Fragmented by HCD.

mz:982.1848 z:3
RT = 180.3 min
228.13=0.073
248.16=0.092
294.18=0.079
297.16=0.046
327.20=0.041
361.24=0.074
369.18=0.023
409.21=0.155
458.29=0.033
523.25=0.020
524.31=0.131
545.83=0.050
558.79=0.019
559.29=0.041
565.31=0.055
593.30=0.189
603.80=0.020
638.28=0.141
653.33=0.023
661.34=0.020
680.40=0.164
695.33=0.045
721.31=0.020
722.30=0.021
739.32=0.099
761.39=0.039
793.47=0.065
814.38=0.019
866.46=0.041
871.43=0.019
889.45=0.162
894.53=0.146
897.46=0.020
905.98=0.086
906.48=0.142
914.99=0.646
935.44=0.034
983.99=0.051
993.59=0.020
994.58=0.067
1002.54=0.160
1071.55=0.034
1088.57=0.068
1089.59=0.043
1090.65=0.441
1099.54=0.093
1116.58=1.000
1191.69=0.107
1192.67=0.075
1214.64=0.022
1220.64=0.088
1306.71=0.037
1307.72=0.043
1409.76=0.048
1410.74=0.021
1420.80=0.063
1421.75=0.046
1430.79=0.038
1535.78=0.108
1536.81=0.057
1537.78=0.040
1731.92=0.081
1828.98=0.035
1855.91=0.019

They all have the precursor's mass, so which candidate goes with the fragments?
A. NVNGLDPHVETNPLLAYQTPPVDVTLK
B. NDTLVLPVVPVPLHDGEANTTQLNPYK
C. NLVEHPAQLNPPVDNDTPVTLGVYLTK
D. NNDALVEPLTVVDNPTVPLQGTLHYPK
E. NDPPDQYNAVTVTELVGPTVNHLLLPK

C

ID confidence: 0.99
Peaks accounted for: b2 at 228.13; y2 at 248.16; int PPV at 294.18; b5++ at 297.16; b3 at 327.20; y3 at 361.24; int PPVD at 409.21; int PPVDN at 523.25; y4 at 524.31; y10++ at 545.83; b10++ at 558.79; a5 at 565.31; b5 at 593.30; int PPVDND at 638.28; y6 at 680.40; b7 at 761.39; y7 at 793.47; y16++ at 866.46; b8 at 889.45; y8 at 894.53; y17-H2O++ at 905.98; y17-NH3++ at 906.48; y17++ at 914.99; y9 at 993.59; b9 at 1002.54; y10 at 1090.65; b10-NH3 at 1099.54; b10 at 1116.58; y11 at 1191.69; y12 at 1306.71; y12 M+1 at 1307.72; b13 at 1409.76; y14 at 1535.78; y16 at 1731.92; y17 at 1828.98